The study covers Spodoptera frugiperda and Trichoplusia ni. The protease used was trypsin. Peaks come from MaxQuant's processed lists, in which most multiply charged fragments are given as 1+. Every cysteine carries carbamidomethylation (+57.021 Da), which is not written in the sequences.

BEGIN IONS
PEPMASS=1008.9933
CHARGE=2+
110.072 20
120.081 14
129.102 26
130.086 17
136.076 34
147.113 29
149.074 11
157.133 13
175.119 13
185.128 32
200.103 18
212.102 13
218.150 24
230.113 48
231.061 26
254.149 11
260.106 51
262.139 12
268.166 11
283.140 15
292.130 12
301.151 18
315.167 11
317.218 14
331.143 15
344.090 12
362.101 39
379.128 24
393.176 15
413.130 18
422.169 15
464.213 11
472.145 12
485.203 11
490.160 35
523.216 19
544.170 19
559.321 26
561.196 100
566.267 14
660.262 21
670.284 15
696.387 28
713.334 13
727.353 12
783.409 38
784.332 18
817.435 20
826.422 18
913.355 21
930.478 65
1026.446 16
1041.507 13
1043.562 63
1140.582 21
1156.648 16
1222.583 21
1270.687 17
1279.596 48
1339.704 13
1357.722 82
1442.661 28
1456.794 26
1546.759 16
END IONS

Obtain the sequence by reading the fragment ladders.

Neutral mass 2015.972 Da (precursor m/z 1008.9933, 2+).

The y series goes from the C-terminus, and its starting value is water plus a proton (19.018):
y1 147.113: +128.095 = K
y2 218.150: +71.037 = A
y3 317.218: +99.068 = V
y5 559.321: +242.103 = tentatively N + Q, order unknown
y7 783.409: +224.088 = tentatively H + S, order unknown
y8 930.478: +147.069 = F
y9 1043.562: +113.084 = L/I
y10 1156.648: +113.086 = L/I
y11 1270.687: +114.039 = N
y12 1357.722: +87.035 = S
y13 1456.794: +99.072 = V
Step from the final y ion to the whole peptide (MH+): 560.19 = unidentified residues

b ladder as read from the N-terminus, with a proton (1.007) as the base:
b2 231.061: +230.054 = perhaps D + D
b3 362.101: +131.040 = M
b4 490.160: +128.059 = Q
b5 561.196: +71.036 = A
b6 660.262: +99.066 = V

So far the sequence reads <230.054>MQAVSNLLF<224.088><242.103>VAK, with masses in place of the unread parts. Leu and Ile weigh the same, so both are written L.

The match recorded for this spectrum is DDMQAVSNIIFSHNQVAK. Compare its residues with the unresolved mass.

230.054 = DD (calculated 230.054)
224.088 = SH (calculated 224.091)
242.103 = NQ (calculated 242.102)
Calculated mass 2015.973 Da; observed 2015.972 Da.

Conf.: 99%
What each peak is: 561.196 (b5), 1357.722 (y12), 930.478 (y8), 1043.562 (y9), 260.106 (int. MQ), 362.101 (b3), 783.409 (y7), 490.160 (b4), 147.113 (y1), 129.102 (y1-H2O), 231.061 (b2), 559.321 (y5), 1456.794 (y13), 218.150 (y2), 660.262 (b6), 110.072 (immonium H), 544.170 (b5-NH3), 200.103 (int. QA), 301.151 (int. VSN), 1270.687 (y11), 130.086 (y1-NH3), 1156.648 (y10), 331.143 (int. MQA), 283.140 (int. VSN-H2O), 120.081 (immonium F), 317.218 (y3), 1339.704 (y12-H2O), 472.145 (b4-H2O), 344.090 (b3-H2O), 315.167 (int. SNI)